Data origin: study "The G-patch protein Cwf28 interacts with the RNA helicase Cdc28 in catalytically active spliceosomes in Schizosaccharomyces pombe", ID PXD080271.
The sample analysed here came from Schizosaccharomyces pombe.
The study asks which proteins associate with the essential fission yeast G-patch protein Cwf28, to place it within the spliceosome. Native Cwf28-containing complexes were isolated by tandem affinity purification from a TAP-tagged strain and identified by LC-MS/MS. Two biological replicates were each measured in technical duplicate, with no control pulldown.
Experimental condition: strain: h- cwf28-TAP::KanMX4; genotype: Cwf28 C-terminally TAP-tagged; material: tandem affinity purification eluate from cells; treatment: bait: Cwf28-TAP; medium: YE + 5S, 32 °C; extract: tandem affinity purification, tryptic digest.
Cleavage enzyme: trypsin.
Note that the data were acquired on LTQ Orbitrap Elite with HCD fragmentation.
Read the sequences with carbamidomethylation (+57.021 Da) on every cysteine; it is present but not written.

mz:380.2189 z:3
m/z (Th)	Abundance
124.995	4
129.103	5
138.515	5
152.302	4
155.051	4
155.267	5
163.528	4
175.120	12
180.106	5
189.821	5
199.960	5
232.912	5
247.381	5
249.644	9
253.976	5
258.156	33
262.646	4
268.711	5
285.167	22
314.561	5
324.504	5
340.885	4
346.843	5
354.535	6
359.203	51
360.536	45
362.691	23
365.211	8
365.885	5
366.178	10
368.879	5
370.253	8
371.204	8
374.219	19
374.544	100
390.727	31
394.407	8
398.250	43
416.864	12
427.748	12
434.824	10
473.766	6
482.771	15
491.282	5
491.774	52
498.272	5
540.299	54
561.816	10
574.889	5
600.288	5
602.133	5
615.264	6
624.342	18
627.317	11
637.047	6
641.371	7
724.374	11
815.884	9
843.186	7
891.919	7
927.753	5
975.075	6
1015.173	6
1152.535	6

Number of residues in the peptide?
9 residues long.

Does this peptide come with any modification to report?
Nope.

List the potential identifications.
RQLPERPSR (confidence 99%)

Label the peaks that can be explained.
mz,ion
374.544,precursor-NH3+++
491.774,y8++
359.203,y3+
398.250,b3+
258.156,y4++
390.727,b6++
362.691,y6-NH3++
285.167,b2+
374.219,precursor-H2O+++
624.342,b5+
482.771,b8++
175.120,y1+
427.748,y7++
627.317,y5-NH3+
724.374,y6-NH3+
249.644,y4-NH3++
371.204,y6++
370.253,a3+
473.766,b8-H2O++
180.106,y3++

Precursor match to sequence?
The m/z should be 380.2195 in theory, so the error is -1.6 ppm.